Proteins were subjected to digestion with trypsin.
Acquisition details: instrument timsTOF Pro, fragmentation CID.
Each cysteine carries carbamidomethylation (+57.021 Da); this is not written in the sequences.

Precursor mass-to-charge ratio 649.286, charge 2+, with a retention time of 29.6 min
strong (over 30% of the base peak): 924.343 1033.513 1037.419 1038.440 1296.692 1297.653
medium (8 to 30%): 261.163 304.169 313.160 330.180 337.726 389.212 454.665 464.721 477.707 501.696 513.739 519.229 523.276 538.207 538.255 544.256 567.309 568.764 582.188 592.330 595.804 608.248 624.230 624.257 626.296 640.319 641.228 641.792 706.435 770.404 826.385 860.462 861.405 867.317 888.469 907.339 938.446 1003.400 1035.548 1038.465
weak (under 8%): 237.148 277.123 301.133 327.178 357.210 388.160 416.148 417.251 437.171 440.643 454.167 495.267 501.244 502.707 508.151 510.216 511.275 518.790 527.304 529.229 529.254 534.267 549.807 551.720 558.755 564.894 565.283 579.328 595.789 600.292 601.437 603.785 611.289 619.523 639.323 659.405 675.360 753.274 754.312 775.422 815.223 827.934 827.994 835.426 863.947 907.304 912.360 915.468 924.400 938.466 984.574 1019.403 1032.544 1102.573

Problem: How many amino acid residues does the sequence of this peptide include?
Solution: Residue count: 10.

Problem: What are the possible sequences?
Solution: FILGNECCER
Conf.: high, 99%
Other possibilities: nothing close

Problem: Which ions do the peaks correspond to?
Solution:
b2 261.163
y2 304.169
y7-NH3 2+ 454.167
y8-H2O 2+ 510.216
b5-H2O 527.304
y4 624.230
y5 753.274
y6 867.317
y7-NH3 907.304
y7 924.343
y8-H2O 1019.403
y8 1037.419

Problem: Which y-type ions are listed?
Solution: y2, y4, y5, y6, y7 and y8.

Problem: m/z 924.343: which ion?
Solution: That's y7 at m/z 924.343, in other words the last 7 residues (GNECCER), charge 1+.